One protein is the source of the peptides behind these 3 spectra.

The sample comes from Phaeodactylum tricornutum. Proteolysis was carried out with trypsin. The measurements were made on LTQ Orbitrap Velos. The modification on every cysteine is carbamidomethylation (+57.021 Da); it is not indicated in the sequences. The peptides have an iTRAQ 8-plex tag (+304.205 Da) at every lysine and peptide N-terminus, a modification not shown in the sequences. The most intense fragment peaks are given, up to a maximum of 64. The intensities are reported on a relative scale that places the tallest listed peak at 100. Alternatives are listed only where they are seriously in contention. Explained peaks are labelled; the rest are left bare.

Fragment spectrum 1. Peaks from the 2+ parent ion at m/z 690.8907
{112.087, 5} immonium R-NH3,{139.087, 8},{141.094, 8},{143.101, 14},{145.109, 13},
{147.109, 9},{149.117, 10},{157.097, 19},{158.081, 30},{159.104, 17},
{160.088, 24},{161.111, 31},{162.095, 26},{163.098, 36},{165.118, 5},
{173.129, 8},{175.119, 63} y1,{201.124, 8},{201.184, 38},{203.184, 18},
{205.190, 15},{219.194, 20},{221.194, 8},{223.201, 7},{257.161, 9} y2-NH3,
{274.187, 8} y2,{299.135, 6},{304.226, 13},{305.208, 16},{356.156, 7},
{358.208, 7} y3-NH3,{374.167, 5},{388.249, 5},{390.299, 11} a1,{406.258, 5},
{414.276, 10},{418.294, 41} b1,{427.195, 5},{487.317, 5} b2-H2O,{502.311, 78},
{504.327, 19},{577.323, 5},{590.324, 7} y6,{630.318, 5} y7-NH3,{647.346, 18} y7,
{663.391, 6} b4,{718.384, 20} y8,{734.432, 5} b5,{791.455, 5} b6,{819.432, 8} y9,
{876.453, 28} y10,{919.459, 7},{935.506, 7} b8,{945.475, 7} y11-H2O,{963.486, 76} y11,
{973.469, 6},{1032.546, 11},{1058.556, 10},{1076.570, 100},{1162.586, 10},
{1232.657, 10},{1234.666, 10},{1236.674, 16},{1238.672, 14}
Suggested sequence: LSGTAGSGATVR, 0.99

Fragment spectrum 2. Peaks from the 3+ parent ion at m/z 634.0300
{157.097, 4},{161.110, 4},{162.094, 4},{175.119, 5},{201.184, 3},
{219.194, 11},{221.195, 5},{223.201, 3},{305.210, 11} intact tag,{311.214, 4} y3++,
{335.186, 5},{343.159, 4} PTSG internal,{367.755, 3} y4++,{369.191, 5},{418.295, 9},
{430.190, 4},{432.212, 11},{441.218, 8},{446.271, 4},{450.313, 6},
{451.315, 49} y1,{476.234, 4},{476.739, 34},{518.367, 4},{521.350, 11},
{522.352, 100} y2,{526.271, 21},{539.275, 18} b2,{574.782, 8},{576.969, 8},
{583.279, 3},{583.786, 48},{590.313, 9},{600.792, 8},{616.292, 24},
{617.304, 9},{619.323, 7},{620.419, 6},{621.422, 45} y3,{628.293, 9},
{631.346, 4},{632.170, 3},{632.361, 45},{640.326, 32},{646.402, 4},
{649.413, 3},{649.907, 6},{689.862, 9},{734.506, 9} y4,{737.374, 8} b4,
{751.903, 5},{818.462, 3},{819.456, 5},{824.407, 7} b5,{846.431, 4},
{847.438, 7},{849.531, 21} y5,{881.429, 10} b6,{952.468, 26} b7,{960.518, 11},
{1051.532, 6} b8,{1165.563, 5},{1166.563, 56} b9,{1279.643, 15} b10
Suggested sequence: SM(ox)PTSGAVDLVAK, 0.99

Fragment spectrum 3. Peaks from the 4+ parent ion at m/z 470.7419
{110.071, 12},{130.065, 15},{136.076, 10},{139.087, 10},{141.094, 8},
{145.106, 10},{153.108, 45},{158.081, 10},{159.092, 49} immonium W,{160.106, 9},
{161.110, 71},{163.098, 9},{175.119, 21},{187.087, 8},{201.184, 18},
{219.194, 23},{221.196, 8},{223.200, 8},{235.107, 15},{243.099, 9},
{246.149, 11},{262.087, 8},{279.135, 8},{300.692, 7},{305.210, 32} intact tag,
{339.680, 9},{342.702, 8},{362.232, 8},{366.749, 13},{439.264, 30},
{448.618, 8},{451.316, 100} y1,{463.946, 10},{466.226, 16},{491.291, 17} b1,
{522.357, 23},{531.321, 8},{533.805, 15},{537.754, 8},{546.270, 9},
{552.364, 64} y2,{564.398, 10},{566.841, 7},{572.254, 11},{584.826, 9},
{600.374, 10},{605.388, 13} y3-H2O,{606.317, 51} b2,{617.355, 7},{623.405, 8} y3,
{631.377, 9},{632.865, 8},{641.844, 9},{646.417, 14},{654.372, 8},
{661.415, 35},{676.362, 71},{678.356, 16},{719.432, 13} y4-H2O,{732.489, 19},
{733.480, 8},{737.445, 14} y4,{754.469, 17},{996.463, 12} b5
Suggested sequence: WDFENM(ox)NATK, 0.99

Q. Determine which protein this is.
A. UDP-Glucose-Pyrophosphorylase/Phosphoglucomutase (UGP/PGM, B7GE51).

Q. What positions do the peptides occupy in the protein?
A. SMPTSGAVDLVAK (821-833), WDFENMNATK (931-940), LSGTAGSGATVR (1001-1012).

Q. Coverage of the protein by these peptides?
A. The covered part amounts to 35 of 1057 residues (3%).